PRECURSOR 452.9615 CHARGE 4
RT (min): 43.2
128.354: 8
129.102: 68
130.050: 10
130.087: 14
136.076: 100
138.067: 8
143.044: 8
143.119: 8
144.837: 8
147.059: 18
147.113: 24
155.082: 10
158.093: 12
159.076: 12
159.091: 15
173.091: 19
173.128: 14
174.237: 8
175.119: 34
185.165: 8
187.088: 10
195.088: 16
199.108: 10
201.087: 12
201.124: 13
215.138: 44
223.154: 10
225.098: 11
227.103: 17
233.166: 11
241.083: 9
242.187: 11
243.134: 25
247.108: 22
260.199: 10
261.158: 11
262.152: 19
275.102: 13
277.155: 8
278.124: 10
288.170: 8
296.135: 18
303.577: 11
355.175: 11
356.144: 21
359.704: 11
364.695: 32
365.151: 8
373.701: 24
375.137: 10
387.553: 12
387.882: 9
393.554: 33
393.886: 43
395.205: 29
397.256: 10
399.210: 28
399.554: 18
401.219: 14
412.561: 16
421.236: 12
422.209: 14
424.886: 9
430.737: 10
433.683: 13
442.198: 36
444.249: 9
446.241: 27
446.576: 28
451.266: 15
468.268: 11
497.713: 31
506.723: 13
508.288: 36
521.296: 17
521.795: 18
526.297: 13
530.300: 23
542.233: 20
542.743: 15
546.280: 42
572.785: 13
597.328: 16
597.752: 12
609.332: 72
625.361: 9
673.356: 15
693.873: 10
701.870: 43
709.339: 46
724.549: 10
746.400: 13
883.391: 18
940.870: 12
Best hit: KLPEEEAEC(pam)YFHSR
Chance of being right: 99%
Formula: C79H117N21O26S | Theoretical neutral mass: 1807.8199 Da | Precursor error: -1.7 ppm | Matched intensity: 28% | Backbone bonds with an ion: 10 of 13 | Protein's organism: Bos taurus | Neutral mass: 1807.817 Da
Matched peaks: y1 = 175.12, y2 = 262.15, y3 = 399.21, y4 = 546.28, y5 = 709.34, y5(2+) = 355.18, y6 = 883.39, y6(2+) = 442.20, y7(2+) = 506.72, y8(2+) = 542.23, b2 = 242.19, b5 = 597.33, y1-NH3 = 158.09, y6-NH3(2+) = 433.68, y7-H2O(2+) = 497.71, y9-H2O(2+) = 597.75, internal PEE = 356.14, internal AEC(pam) = 375.14, imm(Y) = 136.08

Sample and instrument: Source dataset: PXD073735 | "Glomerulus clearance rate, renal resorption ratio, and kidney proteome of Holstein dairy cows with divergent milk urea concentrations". The biological material was derived from Bos taurus. Experimental condition: strain: German Holstein; material: kidney cortex and medulla; medium: total mixed ration, 15% crude protein. The proteins had been digested by trypsin. Which instrument? Q Exactive HF.